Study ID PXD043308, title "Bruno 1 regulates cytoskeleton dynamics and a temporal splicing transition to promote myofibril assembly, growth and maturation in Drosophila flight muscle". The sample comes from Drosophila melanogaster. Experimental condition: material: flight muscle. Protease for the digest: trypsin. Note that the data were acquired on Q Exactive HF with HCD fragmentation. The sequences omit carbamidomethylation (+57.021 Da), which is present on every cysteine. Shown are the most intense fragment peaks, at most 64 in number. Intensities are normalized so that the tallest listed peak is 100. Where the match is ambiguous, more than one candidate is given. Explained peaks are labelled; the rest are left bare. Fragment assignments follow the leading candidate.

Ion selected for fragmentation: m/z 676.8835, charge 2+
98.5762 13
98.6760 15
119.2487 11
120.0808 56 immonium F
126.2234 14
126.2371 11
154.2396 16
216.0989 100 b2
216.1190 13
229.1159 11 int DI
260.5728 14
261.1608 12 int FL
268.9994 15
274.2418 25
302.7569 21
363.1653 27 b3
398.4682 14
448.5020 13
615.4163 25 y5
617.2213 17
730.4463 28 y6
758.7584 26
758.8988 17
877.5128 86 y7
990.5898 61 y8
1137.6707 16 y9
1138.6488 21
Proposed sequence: TNFLFDIITLR (confidence 99%)
Modified residues: none
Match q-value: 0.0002
Source protein: RE60105p (Dmel\CG32109, Q9VU04)
Species: Drosophila melanogaster
Order taken from the database: T1-N2, I7-R11